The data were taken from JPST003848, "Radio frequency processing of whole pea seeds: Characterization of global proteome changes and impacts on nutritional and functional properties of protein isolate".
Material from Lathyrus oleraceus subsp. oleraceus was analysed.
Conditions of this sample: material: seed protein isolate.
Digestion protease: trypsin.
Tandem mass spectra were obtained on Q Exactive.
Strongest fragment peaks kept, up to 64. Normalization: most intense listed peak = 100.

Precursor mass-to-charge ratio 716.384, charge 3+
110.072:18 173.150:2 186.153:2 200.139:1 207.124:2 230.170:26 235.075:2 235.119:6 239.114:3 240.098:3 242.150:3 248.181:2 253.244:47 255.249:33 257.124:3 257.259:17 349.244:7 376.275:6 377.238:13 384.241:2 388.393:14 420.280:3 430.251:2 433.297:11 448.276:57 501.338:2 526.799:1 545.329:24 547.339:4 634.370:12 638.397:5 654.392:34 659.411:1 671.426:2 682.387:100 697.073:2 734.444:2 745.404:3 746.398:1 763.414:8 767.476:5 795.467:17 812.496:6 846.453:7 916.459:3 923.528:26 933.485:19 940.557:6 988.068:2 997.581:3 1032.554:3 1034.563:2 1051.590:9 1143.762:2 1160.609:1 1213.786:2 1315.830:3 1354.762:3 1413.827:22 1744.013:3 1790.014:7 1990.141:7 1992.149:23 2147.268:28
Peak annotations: 376.275: y1 +K[TMT6plex], 433.297: y2 +G, 547.339: y3 +N, 634.370: y4 +S, 763.414: y5 +E, 377.238: b1 +[TMT6plex]-F, 448.276: b2 +A, 545.329: b3 +P, 682.387: b4 +H, 795.467: b5 +I, 923.528: b6 +Q, 1051.590: b7 +Q, 745.404: y5-H2O, 846.453: y6-CH4SO, 933.485: y7-CH4SO, 1032.554: y8-CH4SO, 1160.609: y9-CH4SO, 1034.563: b7-NH3, 349.244: a1, 420.280: a2, 654.392: a4, 767.476: a5, 207.124: int PH-CO, 235.075: int SM[Oxidation], 235.119: int PH, 242.150: int IQ, 257.124: int QQ, 110.072: Imm-H, 230.170: whole tag
Candidates, best first: {"[TMT6plex]-FAPHIQQVSM[Oxidation]ESNGK[TMT6plex]": "high, 99%"}
Modified residues: a TMT 6/10/11-plex tag on the N-terminus, oxidation on M10 and a TMT 6/10/11-plex tag on K15; Elemental formula: C88[13C]8H153N23[15N]2O28S; Matched intensity: 62%; Bonds covered: 12 of 14; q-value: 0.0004